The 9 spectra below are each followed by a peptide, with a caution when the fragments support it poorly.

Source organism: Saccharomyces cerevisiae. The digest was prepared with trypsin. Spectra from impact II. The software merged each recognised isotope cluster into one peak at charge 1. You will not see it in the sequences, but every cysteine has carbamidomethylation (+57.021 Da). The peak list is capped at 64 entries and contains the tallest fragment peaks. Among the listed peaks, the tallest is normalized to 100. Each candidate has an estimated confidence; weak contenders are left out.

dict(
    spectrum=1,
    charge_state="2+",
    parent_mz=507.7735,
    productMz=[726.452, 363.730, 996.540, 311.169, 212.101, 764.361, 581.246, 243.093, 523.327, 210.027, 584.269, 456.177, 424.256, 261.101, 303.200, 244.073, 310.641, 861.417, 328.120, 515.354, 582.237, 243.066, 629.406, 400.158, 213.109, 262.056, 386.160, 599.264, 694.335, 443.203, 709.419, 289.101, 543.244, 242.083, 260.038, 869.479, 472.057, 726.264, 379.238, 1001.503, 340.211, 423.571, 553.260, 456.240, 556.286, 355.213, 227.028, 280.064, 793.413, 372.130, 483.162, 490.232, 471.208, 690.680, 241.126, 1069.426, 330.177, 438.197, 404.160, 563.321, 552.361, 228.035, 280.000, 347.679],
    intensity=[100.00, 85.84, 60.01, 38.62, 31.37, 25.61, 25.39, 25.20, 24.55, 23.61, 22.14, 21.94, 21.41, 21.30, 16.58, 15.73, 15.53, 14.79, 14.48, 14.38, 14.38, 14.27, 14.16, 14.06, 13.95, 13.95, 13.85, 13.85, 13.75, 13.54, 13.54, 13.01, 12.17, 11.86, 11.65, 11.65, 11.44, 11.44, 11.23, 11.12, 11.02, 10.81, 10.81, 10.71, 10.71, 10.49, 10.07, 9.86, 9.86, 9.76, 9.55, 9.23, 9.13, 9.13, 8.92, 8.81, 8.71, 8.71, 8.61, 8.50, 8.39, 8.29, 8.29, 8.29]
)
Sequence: QCPNVLVGK
Match probability: 0.98
Precursor mass error: -0.3 ppm
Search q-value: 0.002
Protein match: Large ribosomal subunit protein mL58 (MRPL20, P22354)
Organism: Saccharomyces cerevisiae
Order not shown by the fragments: Q1-C2, V7-K9
Identified fragments: 261.101 a2, 289.101 b2, 303.200 y3, 355.213 y7-NH3++, 363.730 y7++, 424.256 internal-PNVL, 483.162 b4-NH3, 515.354 y5, 523.327 internal-PNVLV, 581.246 b5-H2O, 582.237 b5-NH3, 599.264 b5, 629.406 y6, 694.335 b6-H2O, 709.419 y7-NH3, 726.452 y7, 793.413 b7-H2O

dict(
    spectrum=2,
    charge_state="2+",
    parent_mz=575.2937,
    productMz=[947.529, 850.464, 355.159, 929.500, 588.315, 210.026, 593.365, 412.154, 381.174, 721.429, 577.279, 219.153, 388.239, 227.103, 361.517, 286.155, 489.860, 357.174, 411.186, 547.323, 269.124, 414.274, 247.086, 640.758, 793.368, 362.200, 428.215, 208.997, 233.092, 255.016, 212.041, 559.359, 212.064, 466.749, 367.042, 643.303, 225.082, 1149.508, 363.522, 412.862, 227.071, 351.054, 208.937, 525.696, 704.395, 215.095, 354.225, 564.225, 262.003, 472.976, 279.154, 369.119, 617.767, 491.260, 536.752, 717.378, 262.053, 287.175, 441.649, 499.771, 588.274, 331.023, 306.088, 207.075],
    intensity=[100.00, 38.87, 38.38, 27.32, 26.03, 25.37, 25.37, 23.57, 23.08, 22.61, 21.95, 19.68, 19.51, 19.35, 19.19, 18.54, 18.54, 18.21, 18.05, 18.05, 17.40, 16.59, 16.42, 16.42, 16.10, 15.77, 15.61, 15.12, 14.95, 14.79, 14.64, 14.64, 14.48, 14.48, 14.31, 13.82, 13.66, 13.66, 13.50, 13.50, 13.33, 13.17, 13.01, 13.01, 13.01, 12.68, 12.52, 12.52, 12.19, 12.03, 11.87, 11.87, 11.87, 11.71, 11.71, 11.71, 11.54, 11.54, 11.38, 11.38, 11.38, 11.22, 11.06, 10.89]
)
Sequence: DSPEQVAYLK
Match probability: 0.90
Precursor mass error: +1.3 ppm
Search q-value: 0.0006
Protein match: DNA-directed RNA polymerase, mitochondrial (RPO41, P13433)
Organism: Saccharomyces cerevisiae
Order not shown by the fragments: D1-S2, V6-K10
Identified fragments: 355.159 internal-PEQ, 357.174 internal-EQV, 428.215 internal-EQVA, 593.365 y5, 704.395 y6-NH3, 721.429 y6, 850.464 y7, 929.500 y8-H2O, 947.529 y8

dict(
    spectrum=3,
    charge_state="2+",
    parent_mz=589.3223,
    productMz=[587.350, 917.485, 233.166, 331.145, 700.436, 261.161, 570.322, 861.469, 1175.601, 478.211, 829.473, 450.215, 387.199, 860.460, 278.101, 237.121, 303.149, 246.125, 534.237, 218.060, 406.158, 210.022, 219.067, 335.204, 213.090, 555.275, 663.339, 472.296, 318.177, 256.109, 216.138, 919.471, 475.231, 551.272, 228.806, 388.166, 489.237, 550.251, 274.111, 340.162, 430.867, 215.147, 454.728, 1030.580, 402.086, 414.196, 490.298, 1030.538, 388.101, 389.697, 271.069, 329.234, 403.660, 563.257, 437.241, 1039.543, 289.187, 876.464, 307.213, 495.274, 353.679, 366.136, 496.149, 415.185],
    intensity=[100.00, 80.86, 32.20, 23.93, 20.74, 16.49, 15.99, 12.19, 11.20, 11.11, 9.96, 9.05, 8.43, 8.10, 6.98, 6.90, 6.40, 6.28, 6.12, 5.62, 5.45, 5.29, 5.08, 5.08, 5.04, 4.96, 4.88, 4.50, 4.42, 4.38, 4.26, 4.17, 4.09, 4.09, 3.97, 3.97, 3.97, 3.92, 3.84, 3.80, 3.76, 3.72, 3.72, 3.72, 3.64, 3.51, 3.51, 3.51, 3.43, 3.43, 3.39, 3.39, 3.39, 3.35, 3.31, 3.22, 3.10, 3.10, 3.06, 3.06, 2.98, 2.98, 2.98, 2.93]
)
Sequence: FLGCIPTTLR
Match probability: 0.99
Precursor mass error: -2.1 ppm
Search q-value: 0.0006
Protein match: ATPase expression protein 3 (AEP3, Q12089)
Organism: Saccharomyces cerevisiae
Order not shown by the fragments: T7-R10
Identified fragments: 218.060 internal-GC, 233.166 a2, 261.161 b2, 318.177 b3, 331.145 internal-LGC, 450.215 a4, 472.296 y4-H2O, 478.211 b4, 490.298 y4, 570.322 y5-NH3, 587.350 y5, 700.436 y6, 860.460 y7, 917.485 y8, 1030.580 y9

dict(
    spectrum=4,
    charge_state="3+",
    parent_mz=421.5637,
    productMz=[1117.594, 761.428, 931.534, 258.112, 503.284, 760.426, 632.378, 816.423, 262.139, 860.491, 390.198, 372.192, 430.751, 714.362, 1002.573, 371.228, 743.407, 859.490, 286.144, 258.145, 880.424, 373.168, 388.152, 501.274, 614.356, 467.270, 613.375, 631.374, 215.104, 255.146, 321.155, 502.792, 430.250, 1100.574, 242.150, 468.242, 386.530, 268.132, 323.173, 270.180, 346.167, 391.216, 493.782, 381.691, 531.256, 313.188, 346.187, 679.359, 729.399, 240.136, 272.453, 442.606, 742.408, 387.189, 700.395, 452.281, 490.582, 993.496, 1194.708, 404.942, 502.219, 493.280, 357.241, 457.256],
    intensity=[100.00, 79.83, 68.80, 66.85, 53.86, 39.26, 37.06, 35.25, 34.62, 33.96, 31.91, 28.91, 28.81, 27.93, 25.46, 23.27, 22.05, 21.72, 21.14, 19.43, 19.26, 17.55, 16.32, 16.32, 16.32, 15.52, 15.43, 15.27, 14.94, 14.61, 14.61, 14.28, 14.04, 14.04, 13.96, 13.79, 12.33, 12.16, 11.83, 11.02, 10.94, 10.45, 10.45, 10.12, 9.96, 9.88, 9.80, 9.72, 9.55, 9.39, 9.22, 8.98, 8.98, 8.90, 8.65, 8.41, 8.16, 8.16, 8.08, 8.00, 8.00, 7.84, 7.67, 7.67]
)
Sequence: AVVISDERVM[Oxidation]K
Match probability: 0.90
Precursor mass error: -0.6 ppm
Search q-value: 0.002
Protein match: Lon protease homolog, mitochondrial (PIM1, P36775)
Organism: Saccharomyces cerevisiae
Order not shown by the fragments: A1-V3, S5-E7, R8-K11
Identified fragments: 270.180 b3, 452.281 b5-H2O, 714.362 b7, 816.423 y7-CH4SO, 880.424 y7, 993.496 y8

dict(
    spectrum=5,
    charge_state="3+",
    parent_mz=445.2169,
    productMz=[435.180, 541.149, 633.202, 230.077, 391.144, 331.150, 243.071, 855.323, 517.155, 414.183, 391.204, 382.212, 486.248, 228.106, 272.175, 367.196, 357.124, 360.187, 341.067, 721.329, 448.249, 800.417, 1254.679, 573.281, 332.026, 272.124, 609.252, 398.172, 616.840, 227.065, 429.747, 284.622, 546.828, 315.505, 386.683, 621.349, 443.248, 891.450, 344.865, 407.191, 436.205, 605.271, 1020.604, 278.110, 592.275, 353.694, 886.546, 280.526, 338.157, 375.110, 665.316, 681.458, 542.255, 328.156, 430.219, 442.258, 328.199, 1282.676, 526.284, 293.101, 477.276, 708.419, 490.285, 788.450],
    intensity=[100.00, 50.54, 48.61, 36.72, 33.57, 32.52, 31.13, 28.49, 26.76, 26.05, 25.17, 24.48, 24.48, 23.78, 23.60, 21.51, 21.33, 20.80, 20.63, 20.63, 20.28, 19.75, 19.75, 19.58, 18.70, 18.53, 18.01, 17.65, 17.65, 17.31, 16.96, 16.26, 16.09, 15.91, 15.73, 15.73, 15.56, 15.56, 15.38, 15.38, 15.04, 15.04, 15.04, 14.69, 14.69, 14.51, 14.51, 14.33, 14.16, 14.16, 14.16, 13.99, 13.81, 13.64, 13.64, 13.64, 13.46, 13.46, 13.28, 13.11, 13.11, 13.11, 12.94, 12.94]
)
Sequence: NDNVESLNSSVR
Match probability: 0.90
Precursor mass error: +1.4 ppm
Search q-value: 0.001
Protein match: Large ribosomal subunit protein mL43 (MRPL51, Q06090)
Organism: Saccharomyces cerevisiae
Order not shown by the fragments: N1-D2, N3-V4, E5-N8, S9-R12
Identified fragments: 230.077 b2, 448.249 y4, 891.450 y8

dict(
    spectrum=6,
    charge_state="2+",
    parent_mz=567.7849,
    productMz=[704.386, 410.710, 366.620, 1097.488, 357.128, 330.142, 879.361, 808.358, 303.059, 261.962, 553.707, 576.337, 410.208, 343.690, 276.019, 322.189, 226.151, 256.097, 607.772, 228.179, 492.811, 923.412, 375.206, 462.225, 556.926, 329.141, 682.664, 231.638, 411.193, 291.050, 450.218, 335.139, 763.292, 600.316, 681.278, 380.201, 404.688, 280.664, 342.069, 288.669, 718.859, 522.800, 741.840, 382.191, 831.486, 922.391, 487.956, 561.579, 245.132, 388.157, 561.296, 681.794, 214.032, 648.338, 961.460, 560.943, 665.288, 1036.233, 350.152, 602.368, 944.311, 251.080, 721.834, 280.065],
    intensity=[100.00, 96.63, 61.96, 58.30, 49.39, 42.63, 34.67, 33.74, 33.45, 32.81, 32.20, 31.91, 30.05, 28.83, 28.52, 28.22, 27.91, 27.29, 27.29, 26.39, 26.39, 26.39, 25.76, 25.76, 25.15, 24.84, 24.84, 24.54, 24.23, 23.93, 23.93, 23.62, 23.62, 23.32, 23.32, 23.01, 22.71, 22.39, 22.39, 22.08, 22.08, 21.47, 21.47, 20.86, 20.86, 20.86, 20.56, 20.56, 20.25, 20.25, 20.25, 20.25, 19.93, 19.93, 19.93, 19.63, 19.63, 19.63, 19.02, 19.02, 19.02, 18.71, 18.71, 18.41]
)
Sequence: LVNCSVSEAR
Match probability: 0.90
Precursor mass error: +4.7 ppm
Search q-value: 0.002
Protein match: Tyrosine--tRNA ligase, mitochondrial (MSY1, P48527)
Organism: Saccharomyces cerevisiae
Order not shown by the fragments: L1-V2, S7-R10
Identified fragments: 404.688 y7++, 462.225 y4, 561.296 y5, 648.338 y6, 808.358 y7, 922.391 y8

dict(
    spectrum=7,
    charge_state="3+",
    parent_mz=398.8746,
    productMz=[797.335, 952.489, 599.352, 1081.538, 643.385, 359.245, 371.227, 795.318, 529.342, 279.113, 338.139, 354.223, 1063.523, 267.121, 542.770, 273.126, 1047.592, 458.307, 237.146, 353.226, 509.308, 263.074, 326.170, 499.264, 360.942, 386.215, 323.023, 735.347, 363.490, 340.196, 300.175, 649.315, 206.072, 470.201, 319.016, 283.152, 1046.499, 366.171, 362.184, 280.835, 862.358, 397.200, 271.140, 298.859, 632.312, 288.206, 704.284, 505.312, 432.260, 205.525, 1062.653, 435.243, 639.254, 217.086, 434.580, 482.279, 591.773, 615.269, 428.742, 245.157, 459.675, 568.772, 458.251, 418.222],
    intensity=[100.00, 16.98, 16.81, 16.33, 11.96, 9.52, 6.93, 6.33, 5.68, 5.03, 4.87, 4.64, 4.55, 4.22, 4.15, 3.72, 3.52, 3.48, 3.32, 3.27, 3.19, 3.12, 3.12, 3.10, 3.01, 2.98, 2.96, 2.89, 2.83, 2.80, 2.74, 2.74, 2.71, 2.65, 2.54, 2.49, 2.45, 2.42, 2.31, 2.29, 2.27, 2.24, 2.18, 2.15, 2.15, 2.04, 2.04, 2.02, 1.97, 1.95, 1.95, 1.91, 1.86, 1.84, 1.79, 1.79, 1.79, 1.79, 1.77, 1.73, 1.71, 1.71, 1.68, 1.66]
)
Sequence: LESLREYER
Match probability: 0.75
Identified fragments: 300.175 b5++, 599.352 b5, 735.347 y5-NH3, 952.489 y7, 1063.523 y8-H2O, 1081.538 y8

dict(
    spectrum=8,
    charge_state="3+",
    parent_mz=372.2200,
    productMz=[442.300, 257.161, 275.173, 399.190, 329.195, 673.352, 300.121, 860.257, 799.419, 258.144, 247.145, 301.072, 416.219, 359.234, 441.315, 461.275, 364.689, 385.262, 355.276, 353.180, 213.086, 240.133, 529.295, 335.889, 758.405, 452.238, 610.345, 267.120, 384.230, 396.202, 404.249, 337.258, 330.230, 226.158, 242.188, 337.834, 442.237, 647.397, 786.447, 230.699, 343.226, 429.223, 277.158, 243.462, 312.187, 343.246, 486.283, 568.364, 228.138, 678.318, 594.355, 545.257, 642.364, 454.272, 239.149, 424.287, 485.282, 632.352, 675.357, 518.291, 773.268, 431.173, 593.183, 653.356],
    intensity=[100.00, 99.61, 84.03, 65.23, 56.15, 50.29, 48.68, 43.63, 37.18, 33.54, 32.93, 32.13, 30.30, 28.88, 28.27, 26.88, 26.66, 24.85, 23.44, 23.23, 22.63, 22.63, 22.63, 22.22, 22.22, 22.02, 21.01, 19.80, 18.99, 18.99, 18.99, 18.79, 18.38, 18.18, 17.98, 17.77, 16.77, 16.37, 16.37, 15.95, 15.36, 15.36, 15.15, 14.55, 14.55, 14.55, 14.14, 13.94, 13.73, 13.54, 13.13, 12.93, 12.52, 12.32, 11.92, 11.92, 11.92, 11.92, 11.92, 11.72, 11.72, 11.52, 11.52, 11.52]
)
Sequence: SLKLPDSVQK
Match probability: 0.90
Precursor mass error: -1.1 ppm
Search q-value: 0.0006
Protein match: Lon protease homolog, mitochondrial (PIM1, P36775)
Organism: Saccharomyces cerevisiae
Order not shown by the fragments: S1-K3, P5-D6, S7-V8, Q9-K10
Identified fragments: 257.161 y2-H2O, 258.144 y2-NH3, 275.173 y2, 300.121 internal-PDS, 312.187 b3-NH3, 399.190 internal-PDSV, 424.287 b4-H2O, 442.300 b4, 454.272 internal-KLPD, 461.275 y4, 673.352 y6, 786.447 y7

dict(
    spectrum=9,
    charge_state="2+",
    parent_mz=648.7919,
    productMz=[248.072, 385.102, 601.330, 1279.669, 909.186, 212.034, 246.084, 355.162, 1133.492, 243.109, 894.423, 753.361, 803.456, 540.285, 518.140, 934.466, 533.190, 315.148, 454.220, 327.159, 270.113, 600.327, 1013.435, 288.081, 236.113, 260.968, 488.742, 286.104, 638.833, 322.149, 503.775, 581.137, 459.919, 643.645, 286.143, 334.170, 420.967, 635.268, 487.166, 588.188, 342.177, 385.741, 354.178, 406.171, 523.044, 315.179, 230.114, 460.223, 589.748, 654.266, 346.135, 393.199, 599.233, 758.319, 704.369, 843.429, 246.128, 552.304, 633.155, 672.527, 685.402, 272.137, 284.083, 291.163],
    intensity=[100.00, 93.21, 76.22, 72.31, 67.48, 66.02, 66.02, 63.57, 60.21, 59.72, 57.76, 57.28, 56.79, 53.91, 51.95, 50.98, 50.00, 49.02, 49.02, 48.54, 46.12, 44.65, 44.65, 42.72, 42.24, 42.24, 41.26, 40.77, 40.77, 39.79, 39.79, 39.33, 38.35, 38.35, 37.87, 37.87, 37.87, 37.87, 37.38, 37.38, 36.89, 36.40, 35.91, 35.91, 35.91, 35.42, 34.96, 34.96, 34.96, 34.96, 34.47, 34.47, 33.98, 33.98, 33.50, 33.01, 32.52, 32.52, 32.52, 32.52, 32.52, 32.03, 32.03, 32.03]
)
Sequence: ETGDNNLDFGSK
Match probability: 0.60
Identified fragments: 270.113 b3-H2O, 291.163 y3, 894.423 y8